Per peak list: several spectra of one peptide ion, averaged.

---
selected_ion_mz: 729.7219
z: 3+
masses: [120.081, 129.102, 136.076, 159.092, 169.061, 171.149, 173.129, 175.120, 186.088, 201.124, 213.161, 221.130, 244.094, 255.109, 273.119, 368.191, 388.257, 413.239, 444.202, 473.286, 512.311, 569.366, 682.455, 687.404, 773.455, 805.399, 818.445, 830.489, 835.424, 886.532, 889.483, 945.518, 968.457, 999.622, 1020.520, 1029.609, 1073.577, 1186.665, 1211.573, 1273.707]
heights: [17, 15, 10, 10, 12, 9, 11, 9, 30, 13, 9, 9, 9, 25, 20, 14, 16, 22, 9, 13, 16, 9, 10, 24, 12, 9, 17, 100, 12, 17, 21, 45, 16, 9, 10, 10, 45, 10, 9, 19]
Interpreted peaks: y1-H2O+ (129.102), b5+ (569.366), b6+ (682.455), y7+ (687.404), y8+ (818.445), y9+ (889.483), y10+ (1020.520)
Interpretation: KIEVVIANNDAMAMGAVEALK [90%]
Formula: C94H163N25O30S2
Bond coverage: 6 of 20
Protein's organism: Escherichia coli
Residues whose order the peaks leave open: K1-V5, A7-A11, G15-K21

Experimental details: Sample from Escherichia coli. Dissociation method: HCD.